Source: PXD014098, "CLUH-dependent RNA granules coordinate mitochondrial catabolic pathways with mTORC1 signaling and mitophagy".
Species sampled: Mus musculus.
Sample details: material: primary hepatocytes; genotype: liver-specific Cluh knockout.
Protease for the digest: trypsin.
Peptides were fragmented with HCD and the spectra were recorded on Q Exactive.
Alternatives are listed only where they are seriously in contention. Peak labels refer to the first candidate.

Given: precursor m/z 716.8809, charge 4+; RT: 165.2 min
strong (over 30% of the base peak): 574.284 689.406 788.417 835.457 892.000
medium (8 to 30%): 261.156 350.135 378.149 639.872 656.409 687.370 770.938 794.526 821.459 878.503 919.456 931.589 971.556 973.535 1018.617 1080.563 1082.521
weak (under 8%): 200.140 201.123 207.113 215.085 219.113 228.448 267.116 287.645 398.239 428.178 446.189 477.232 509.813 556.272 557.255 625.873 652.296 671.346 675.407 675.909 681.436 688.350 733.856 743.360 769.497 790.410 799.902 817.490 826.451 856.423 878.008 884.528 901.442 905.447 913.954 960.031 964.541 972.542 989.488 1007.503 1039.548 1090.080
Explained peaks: 261.156 = y2 +NK, 477.232 = y4 +SE, 574.284 = y5 +P, 287.645 = y5^2, 687.370 = y6 +L, 788.417 = y7 +T, 919.456 = y8 +M, 1082.521 = y9 +Y, 681.436 = b6, 794.526 = b7 +I, 931.589 = b8 +H, 1018.617 = b9 +S, 509.813 = b9^2, 639.872 = b11^2 +PY, 689.406 = b12^2 +V, 770.938 = b13^2 +Y, 835.457 = b14^2 +E, 892.000 = b15^2 +I, 973.535 = b16^2 +Y, 556.272 = y5-18, 557.255 = y5-17, 901.442 = y8-18, 826.451 = b14-18^2, 1080.563 = b18-18^2, 428.178 = int(PSEN), 652.296 = int(PYVYE)
Sequence: VLNRVVIHSPYVYEIYMTLPSENK (confident)
Modifications: none
Theoretical neutral mass: 2863.4942 Da
Explained intensity: 70%
Bonds covered: 15 of 23
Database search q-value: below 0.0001
From protein: Acyl-coenzyme A diphosphatase NUDT19 (Nudt19, P11930)
Residues: 317-340
Neutral mass: 2863.494 Da
Order not shown by the fragments: V1-V6, P10-Y11, S21-E22, N23-K24